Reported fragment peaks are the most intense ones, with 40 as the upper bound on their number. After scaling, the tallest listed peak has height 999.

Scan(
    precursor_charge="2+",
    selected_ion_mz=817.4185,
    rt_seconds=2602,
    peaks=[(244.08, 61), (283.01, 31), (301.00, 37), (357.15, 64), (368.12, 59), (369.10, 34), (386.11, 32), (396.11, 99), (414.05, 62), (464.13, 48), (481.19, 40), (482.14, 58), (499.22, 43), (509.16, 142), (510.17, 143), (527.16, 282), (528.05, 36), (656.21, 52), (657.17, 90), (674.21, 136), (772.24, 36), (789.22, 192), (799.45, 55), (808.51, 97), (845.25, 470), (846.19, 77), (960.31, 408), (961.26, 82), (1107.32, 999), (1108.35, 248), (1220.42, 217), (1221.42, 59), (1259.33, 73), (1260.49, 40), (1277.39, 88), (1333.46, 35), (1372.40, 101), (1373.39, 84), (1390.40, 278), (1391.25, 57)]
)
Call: EGNLIFDPNNYLPK (prob. 0.99)
Mods: none
Chemical formula: C75H112N18O23
Monoisotopic mass: 1632.8148 Da
Precursor mass error: +4.7 ppm
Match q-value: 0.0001
From protein: Apolipoprotein B-100 (APOB, P04114)
Position in protein: 656-669
Taxon: Homo sapiens
Neutral mass: 1632.822 Da
Cleavage: one end was not made by the enzyme
Residues whose order the peaks leave open: E1-N3, P8-Y11, P13-K14
Assigned peaks:
- y2, 244.08
- y3, 357.15
- y7, 845.25
- y8, 960.31
- y9, 1107.32
- y10, 1220.42
- y11, 1333.46
- b3, 301.00
- b4, 414.05
- b5, 527.16
- b6, 674.21
- b7, 789.22
- b11, 1277.39
- b12, 1390.40
- b3-H2O, 283.01
- b4-H2O, 396.11
- b5-H2O, 509.16
- b5-NH3, 510.17
- b6-H2O, 656.21
- b6-NH3, 657.17
- b7-NH3, 772.24
- b11-H2O, 1259.33
- b12-H2O, 1372.40
- a4, 386.11
- a5, 499.22
- p-H2O++, 808.51
- b5 M+1, 528.05
- y7 M+1, 846.19
- y8 M+1, 961.26
- y9 M+1, 1108.35
- y10 M+1, 1221.42
- b12-H2O M+1, 1373.39
- b12 M+1, 1391.25

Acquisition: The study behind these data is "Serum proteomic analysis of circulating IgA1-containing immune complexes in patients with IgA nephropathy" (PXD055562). The material is from Homo sapiens. The study asks which serum proteins travel with IgA1 in circulating immune complexes in IgA nephropathy. Serum IgA1 from patients and healthy controls was purified and separated by size exclusion chromatography into three molecular forms: immune complexes, polymeric IgA1 and monomeric IgA1. Each form was proteolytically digested and its proteome profiled by LC-MS. Enzyme: trypsin. The data come from LTQ Orbitrap Velos. Fragment tolerance: 0.5 m/z.